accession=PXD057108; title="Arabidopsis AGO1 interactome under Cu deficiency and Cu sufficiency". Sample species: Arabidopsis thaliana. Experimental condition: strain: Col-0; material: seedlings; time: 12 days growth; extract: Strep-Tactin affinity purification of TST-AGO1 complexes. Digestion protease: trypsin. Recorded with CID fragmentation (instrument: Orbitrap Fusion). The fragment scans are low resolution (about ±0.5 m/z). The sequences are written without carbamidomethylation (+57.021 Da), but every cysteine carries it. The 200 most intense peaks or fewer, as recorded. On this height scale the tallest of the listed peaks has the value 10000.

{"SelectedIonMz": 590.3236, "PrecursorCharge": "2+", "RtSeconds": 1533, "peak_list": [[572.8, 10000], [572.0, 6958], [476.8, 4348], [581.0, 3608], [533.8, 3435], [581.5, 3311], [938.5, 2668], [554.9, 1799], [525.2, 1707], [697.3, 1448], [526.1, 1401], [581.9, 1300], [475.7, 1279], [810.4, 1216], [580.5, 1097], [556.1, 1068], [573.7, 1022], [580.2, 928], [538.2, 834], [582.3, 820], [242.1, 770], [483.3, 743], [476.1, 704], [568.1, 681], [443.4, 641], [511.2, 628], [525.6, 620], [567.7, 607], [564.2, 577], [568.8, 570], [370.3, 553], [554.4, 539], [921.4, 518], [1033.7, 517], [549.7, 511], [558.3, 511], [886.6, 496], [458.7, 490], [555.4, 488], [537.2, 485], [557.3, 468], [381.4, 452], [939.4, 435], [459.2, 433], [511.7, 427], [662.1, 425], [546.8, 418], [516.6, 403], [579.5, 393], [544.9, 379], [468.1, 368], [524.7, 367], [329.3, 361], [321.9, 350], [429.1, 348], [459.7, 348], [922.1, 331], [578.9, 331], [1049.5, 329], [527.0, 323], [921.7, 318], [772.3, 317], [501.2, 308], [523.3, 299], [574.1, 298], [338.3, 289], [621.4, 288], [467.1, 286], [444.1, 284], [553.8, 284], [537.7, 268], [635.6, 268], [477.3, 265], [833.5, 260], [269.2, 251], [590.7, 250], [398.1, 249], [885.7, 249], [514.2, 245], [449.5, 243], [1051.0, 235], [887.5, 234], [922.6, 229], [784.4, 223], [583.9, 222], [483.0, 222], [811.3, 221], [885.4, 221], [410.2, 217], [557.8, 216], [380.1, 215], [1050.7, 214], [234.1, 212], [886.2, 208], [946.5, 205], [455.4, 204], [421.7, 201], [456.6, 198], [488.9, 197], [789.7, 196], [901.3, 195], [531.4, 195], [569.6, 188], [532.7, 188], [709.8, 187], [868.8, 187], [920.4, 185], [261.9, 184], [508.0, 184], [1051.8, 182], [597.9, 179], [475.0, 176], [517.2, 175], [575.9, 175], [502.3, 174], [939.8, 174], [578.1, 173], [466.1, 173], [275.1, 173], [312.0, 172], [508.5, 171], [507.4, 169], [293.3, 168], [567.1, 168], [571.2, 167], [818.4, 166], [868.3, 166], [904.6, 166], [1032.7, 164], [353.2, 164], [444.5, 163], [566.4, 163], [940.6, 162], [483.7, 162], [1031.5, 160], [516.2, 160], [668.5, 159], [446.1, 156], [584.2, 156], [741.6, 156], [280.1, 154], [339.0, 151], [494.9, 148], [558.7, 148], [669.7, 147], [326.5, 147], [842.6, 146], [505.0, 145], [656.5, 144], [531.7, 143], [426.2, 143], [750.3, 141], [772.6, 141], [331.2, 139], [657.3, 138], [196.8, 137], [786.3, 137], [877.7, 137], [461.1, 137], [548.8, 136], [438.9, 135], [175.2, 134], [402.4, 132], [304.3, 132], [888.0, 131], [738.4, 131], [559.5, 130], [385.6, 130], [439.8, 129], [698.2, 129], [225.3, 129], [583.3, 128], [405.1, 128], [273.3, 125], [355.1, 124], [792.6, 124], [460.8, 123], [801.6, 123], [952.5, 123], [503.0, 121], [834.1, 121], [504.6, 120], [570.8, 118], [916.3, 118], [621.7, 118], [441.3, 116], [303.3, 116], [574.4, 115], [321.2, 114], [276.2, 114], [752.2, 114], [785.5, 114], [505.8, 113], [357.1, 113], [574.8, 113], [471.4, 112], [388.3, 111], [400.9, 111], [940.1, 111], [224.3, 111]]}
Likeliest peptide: IKQIGENYSK - almost certain
Mods: none
Monoisotopic mass: 1178.6295 Da
Intensity explained: 18%
Bond coverage: 7 of 9
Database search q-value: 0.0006
Observed mass: 1178.633 Da
Order not shown by the fragments: G5-E6, N7-Y8
What each peak is: 234.1 y2 +SK, 511.2 y4 +NY, 697.3 y6 +GE, 810.4 y7 +I, 938.5 y8 +Q, 533.8 y9^2 +K, 242.1 b2 +IK, 370.3 b3 +Q, 483.3 b4 +I, 946.5 b8, 1033.7 b9 +S, 523.3 b5-NH3, 455.4 a4, 581.0 precursor-H2O^2, 698.2 y6+i, 811.3 y7+i, 939.4 y8+i